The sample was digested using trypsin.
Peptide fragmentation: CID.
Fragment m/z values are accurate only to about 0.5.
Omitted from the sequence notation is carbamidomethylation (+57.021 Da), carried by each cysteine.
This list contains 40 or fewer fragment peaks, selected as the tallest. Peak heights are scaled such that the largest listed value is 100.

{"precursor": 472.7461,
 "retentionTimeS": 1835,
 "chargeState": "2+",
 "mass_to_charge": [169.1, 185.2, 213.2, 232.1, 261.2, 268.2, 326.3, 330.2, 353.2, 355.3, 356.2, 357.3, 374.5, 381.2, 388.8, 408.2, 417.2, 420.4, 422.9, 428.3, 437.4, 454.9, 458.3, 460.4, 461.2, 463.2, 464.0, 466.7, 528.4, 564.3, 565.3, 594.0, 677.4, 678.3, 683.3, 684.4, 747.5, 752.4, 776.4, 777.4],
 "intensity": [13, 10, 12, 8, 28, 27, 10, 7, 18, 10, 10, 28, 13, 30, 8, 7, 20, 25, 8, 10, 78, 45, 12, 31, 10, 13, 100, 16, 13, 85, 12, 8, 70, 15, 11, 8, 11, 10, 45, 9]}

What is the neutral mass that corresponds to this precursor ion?
M = (m/z − 1.00728) × 2 = 943.478 Da.

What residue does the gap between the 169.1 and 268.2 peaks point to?
The residue mass of valine (V) is 99.1, which matches the gap of 99.1.

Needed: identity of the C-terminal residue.
Serine, written S.

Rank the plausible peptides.
- APVIFSHSS (0.99)

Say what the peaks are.
464.0 precursor-H2O 2+, 564.3 y5, 437.4 y8 2+, 677.4 y6, 776.4 y7, 381.2 b4, 268.2 b3, 420.4 b8 2+, 417.2 y4, 353.2 a4, 678.3 y6 iso1, 169.1 b2, 528.4 b5, 565.3 y5 iso1, 752.4 b7, 777.4 y7 iso1, 388.8 y7 2+, 330.2 y3

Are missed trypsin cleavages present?
None.

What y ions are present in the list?
y3, y4, y5, y6, y7 and y8.